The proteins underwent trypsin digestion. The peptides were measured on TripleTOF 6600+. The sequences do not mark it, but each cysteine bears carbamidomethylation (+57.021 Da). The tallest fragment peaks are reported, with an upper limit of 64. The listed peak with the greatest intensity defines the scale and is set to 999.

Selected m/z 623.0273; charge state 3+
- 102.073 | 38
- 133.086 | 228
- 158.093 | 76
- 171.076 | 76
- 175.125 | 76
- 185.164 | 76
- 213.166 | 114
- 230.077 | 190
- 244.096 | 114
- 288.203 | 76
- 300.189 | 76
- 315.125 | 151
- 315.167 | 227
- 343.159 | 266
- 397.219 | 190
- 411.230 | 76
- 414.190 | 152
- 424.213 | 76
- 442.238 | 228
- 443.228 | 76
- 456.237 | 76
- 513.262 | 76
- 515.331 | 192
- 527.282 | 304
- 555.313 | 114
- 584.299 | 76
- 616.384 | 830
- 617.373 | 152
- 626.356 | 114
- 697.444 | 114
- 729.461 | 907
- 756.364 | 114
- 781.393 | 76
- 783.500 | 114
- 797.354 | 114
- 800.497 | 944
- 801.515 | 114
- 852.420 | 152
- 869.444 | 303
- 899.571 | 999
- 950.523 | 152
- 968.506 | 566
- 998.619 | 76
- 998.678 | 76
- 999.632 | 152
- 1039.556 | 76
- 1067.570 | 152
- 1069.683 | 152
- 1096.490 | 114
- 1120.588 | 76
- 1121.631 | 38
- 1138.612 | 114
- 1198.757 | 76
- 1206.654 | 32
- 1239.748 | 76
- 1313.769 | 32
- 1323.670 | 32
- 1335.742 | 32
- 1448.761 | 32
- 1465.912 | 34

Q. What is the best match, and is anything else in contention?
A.
  GGDLVINEAVVALTNILR	99%

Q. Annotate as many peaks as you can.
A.
mz,ion
158.093,y1-NH3
230.077,b3
288.203,y2
315.167,a4
343.159,b4
424.213,b5-H2O
515.331,y4
555.313,b6
616.384,y5
729.461,y6
800.497,y7
852.420,b9-NH3
869.444,b9
899.571,y8
968.506,b10
998.619,y9
1067.570,b11
1069.683,y10
1120.588,b12-H2O
1138.612,b12
1335.742,b14-NH3
1448.761,b15-H2O

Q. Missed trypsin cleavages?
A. There are none.

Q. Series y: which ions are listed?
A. y2, y4, y5, y6, y7, y8, y9 and y10.